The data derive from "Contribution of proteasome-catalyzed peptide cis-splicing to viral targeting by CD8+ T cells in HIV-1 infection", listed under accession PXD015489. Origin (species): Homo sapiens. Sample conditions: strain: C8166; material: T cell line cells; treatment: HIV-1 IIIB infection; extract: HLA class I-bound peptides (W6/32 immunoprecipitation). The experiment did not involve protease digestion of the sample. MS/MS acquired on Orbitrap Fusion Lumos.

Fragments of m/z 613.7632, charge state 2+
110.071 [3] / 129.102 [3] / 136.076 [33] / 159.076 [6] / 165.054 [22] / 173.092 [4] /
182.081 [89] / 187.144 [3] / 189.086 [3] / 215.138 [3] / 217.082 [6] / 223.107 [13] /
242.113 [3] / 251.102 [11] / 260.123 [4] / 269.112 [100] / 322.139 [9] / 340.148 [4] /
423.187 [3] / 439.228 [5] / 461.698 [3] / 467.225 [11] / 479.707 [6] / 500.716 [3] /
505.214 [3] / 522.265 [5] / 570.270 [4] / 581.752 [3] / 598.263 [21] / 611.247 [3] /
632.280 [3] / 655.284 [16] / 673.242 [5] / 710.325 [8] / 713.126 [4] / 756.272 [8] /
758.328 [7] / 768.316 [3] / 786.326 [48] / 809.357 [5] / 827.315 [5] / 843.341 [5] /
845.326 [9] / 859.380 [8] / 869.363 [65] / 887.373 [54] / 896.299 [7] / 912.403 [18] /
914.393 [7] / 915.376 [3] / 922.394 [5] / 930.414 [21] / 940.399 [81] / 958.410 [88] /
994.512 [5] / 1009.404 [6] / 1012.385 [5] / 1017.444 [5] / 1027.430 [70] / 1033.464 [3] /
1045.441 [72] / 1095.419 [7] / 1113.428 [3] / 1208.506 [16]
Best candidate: LTDHMGMTASY (very high)
Modifications: none; Matched intensity: 84%; Cleavages seen: 9 of 10; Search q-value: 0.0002; Organism: Homo sapiens; Precursor neutral mass: 1225.512 Da
Identified fragments: 182.081 [y1]; 269.112 [y2]; 340.148 [y3]; 1012.385 [y9]; 1113.428 [y10]; 215.138 [b2]; 467.225 [b4]; 598.263 [b5]; 655.284 [b6]; 786.326 [b7]; 887.373 [b8]; 958.410 [b9]; 479.707 [b9++]; 1045.441 [b10]; 251.102 [y2-H2O]; 322.139 [y3-H2O]; 423.187 [y4-H2O]; 611.247 [y6-H2O]; 1095.419 [y10-H2O]; 768.316 [b7-H2O]; 869.363 [b8-H2O]; 940.399 [b9-H2O]; 1027.430 [b10-H2O]; 187.144 [a2]; 439.228 [a4]; 570.270 [a5]; 758.328 [a7]; 859.380 [a8]; 930.414 [a9]; 1017.444 [a10]; 159.076 [internal AS]; 173.092 [internal TA]; 189.086 [internal TD-CO]; 217.082 [internal TD]; 242.113 [internal TAS-H2O]; 260.123 [internal TAS]; 110.071 [imm(H)]; 136.076 [imm(Y)]